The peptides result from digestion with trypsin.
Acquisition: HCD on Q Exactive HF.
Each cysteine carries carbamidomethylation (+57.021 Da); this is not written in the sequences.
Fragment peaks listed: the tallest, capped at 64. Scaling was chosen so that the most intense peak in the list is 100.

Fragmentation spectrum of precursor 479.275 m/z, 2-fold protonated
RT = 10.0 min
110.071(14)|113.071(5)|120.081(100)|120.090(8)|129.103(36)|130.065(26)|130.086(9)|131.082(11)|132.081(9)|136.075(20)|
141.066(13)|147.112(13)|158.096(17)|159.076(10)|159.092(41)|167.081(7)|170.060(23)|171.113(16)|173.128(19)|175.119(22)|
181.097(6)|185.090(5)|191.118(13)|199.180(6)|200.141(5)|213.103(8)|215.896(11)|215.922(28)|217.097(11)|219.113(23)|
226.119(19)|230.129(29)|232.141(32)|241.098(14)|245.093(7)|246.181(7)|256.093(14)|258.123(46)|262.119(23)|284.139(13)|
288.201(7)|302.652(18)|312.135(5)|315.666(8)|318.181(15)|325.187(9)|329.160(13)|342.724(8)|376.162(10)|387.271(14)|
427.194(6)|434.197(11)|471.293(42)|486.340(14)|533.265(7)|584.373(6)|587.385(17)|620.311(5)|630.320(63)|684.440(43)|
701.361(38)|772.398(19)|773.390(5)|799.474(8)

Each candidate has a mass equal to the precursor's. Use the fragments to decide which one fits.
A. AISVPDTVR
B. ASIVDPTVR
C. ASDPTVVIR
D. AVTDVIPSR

Which one? C, ASDPTVVIR. Tally of matched b and y ions: 1 for A, 3 for B, 9 for C and 2 for D.

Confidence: 99%
Peaks accounted for: 175.119: y1, 288.201: y2, 387.271: y3, 486.340: y4, 587.385: y5, 684.440: y6, 342.724: y6^2+, 799.474: y7, 159.076: b2, 141.066: b2-18, 256.093: b3-18, 131.082: a2